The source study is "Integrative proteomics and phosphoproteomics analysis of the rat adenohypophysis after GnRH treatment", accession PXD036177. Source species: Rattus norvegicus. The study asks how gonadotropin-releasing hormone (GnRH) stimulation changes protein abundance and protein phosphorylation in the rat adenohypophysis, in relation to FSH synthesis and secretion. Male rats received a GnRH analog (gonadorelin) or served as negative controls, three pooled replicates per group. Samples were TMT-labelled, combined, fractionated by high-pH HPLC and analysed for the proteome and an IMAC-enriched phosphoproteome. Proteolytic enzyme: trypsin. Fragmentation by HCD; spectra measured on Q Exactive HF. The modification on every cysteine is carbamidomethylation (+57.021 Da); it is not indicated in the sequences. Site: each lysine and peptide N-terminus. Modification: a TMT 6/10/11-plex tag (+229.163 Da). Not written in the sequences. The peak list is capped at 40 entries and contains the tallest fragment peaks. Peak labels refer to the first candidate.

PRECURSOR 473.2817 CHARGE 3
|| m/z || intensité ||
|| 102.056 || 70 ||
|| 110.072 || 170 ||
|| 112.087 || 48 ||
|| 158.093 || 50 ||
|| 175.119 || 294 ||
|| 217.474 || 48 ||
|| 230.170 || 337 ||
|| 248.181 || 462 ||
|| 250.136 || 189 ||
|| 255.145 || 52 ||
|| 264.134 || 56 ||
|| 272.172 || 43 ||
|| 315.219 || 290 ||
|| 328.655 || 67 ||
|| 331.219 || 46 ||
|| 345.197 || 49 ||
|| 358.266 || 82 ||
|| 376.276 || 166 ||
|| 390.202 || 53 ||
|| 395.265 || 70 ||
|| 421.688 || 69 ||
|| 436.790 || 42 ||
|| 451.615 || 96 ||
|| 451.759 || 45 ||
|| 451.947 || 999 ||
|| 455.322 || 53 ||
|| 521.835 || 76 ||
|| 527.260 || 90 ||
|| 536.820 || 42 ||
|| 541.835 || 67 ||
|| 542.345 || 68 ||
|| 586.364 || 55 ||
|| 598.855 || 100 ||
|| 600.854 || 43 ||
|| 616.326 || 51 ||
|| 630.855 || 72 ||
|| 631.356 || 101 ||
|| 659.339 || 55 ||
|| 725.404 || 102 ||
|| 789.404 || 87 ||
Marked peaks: y_1 (175.119) | y_2 (272.172) | y_3^2 (315.219) | b_5 (789.404) | y_1-NH3 (158.093) | y_2-NH3 (255.145) | b_5-CH4SO (725.404) | precursor-CH4SO^3 (451.947) | immonium R-NH3 (112.087) | tag ion (230.170)
Possible peptides:
1. M(ox)VPTDKPR, 30%
2. M(ox)PSDLKPR, 5%
More than one sequence is compatible with the scan.
Observed mass: 1416.823 Da